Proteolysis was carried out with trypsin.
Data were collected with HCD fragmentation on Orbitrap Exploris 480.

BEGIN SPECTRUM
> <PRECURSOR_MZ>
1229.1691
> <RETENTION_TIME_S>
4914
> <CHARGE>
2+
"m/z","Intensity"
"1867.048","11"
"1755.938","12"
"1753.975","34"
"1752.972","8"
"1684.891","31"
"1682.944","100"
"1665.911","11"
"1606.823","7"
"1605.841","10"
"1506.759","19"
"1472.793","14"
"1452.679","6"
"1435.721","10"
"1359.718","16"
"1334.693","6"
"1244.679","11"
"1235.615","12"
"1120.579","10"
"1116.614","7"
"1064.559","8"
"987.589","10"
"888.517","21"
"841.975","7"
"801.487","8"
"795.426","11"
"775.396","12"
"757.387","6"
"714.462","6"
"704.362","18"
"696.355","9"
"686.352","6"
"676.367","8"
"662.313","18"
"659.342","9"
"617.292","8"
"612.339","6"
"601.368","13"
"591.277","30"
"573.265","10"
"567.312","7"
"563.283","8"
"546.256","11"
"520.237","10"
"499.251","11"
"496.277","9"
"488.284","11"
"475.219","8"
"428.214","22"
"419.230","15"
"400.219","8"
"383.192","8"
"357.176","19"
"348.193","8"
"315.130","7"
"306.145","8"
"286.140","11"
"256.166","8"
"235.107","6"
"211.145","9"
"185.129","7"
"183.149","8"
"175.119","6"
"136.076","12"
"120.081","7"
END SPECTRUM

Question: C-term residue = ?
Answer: That is lysine (K).

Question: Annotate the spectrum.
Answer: 488.284 is y4 | 601.368 is y5 +L | 714.462 is y6 +I | 801.487 is y7 +S | 888.517 is y8 +S | 987.589 is y9 +V | 1116.614 is y10 +E | 1244.679 is y11 +Q | 1359.718 is y12 +D | 1472.793 is y13 +I | 1682.944 is y15 +PI | 841.975 is y15^2+ | 1753.975 is y16 +A | 1867.048 is y17 +L | 286.140 is b3 +GDL | 357.176 is b4 +A | 428.214 is b5 +A | 591.277 is b6 +Y | 704.362 is b7 +L | 775.396 is b8 +A | 1665.911 is y15-17 | 573.265 is b6-18 | 686.352 is b7-18 | 757.387 is b8-18 | 400.219 is a5 | 563.283 is a6 | 676.367 is a7 | 183.149 is internal PI-28 | 185.129 is internal LA | 211.145 is internal PI | 235.107 is internal AY | 256.166 is internal LAA | 306.145 is internal AAY | 348.193 is internal AYL | 419.230 is internal LAAY | 567.312 is internal PIIDQ | 696.355 is internal PIIDQE | 136.076 is imm Y

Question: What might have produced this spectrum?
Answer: GDLAAYLAPIIDQEVSSILNQVK
Match probability: 99%

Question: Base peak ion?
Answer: m/z 1682.944 is labelled y15, which refers to the last 15 residues (PIIDQEVSSILNQVK), charge 1+.

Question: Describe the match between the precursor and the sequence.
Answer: That is an error of +3.0 ppm, since the calculated m/z is 1229.1654.